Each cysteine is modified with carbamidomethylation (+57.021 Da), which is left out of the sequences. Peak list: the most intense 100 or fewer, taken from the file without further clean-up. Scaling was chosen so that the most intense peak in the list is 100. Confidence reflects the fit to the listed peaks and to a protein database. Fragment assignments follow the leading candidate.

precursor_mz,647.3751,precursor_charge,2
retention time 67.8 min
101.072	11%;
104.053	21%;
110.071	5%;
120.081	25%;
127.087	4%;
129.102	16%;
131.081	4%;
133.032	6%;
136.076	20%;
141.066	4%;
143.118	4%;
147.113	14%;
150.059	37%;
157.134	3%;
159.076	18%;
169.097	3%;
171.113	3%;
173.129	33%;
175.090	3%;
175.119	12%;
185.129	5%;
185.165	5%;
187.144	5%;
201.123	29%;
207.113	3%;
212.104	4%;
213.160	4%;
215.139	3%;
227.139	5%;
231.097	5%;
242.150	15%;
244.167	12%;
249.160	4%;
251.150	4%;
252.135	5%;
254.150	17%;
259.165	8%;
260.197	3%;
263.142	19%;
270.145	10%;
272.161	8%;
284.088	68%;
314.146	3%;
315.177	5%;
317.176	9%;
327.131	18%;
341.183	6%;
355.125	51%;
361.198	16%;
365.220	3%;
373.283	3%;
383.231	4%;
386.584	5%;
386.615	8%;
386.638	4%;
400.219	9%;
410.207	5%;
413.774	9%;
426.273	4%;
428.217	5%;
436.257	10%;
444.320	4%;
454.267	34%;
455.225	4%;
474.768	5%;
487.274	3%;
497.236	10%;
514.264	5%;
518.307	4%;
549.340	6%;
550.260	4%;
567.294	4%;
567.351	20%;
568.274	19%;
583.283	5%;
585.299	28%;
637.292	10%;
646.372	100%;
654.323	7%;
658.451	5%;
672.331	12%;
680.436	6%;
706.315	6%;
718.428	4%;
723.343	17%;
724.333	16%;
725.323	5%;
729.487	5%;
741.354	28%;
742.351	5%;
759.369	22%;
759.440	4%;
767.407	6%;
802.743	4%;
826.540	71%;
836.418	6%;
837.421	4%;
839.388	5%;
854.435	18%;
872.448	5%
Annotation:
129.102: y_1-H2O
147.113: y_1
242.150: internal GAI
252.135: internal PAT-H2O
260.197: y_2
270.145: internal PAT
284.088: b_3
327.131: a_4
355.125: b_4
373.283: y_3
383.231: internal IPAT
413.774: y_8(2+)
444.320: y_4
454.267: internal PATIA
567.351: internal PATIAI
658.451: y_6
729.487: y_7
826.540: y_8
Sequence: EN(-nh3)GAIPATIAIIK
Reliability: 70%
Alternatives: nothing close
Neutral mass: 1292.736 Da

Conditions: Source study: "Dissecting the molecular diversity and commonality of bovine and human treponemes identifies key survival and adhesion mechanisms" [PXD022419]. The sample: organism: Treponema phagedenis; material: cell pellet. The proteins were cleaved with trypsin. Instrument: Q Exactive.